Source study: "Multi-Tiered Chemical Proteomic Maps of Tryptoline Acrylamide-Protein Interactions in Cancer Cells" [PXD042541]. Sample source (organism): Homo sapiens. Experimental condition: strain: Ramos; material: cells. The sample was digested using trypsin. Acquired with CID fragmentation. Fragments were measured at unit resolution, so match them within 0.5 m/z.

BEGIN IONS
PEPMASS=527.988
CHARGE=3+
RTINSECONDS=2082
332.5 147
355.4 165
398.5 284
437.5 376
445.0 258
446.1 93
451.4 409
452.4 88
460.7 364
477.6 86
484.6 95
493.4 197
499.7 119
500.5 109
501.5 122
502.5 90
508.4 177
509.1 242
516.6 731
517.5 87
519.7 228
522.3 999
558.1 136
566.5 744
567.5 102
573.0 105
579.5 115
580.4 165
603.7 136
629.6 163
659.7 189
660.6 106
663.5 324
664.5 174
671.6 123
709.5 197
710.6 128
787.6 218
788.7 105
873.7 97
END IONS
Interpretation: (+304.21)-QLLQTQDK(+304.21) (0.90)
PTMs: a TMTpro tag on the N-terminus and a TMTpro tag on K8; Theoretical neutral mass: 1580.9383 Da; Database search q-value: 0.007; Protein: PR domain zinc finger protein 2 (PRDM2, Q13029); Observed mass: 1580.942 Da; Order not shown by the fragments: Q1-L3
Peak assignments: 451.4 y1 | 398.5 y4^2 | 659.7 b3 | 787.6 b4 | 445.0 b5^2 | 509.1 b6^2 | 566.5 y2 or b7^2 | 522.3 precursor-18^3 | 452.4 y1 iso1 | 660.6 b3 iso1 | 788.7 b4 iso1